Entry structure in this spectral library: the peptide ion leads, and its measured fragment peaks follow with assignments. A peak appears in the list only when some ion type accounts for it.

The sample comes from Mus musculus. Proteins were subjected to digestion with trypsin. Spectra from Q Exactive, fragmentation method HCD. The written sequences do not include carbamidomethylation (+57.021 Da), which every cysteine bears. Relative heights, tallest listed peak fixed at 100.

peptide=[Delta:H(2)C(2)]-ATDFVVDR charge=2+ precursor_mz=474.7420
#1 [70.065:46] [a1]
#2 [72.081:21] [imm. V]
#3 [98.060:4] [b1]
#4 [112.087:4] [imm. R-17]
#5 [120.080:12] [imm. F]
#6 [158.092:5] [y1-17]
#7 [171.112:100] [a2]
#8 [175.118:67] [y1]
#9 [181.096:28] [b2-18]
#10 [199.107:32] [b2]
#11 [215.102:8] [internal-VD]
#12 [219.148:5] [internal-FV-28]
#13 [235.107:6] [internal-DF-28]
#14 [247.143:5] [internal-FV]
#15 [263.102:9] [internal-DF]
#16 [273.118:10] [y2-17]
#17 [290.144:7] [y2]
#18 [296.123:25] [b3-18]
#19 [314.134:29] [b3]
#20 [362.169:11] [internal-DFV]
#21 [372.186:8] [y3-17]
#22 [389.213:33] [y3]
#23 [433.207:6] [a4]
#24 [461.202:4] [b4]
#25 [465.737:4] [p-18(2+)]
#26 [488.281:37] [y4]
#27 [635.349:53] [y5]
#28 [750.375:71] [y6]
Confidence in the match: 85%